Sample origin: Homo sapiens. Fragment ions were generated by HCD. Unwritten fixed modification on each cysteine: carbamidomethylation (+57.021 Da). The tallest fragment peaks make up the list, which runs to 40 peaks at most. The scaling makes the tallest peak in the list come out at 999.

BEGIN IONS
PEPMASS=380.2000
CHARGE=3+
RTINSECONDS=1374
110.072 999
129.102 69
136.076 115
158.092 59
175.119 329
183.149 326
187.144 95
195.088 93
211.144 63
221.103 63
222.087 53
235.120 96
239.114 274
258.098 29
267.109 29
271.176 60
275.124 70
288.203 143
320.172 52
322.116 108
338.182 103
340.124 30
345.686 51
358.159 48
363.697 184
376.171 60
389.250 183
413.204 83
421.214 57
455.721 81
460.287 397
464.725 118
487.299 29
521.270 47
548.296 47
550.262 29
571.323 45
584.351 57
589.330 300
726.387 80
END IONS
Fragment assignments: 175.119 = y1, 288.203 = y2, 389.250 = y3, 460.287 = y4, 589.330 = y5, 726.387 = y6, 363.697 = y6++, 421.214 = y7++, 464.725 = y8++, 521.270 = y9++, 211.144 = b2, 413.204 = b4, 550.262 = b5, 158.092 = y1-NH3, 271.176 = y2-NH3, 571.323 = y5-H2O, 455.721 = y8-H2O++, 183.149 = a2, 239.114 = int(HE-CO), 267.109 = int(HE), 322.116 = int(SDH-H2O), 340.124 = int(SDH), 110.072 = immonium H
Putative peptide: PLSDHEATLR
Posterior probability: 0.50
Lower-ranked matches: PISDHEATLR, probability 0.50
The I/L forms fit the peaks equally well.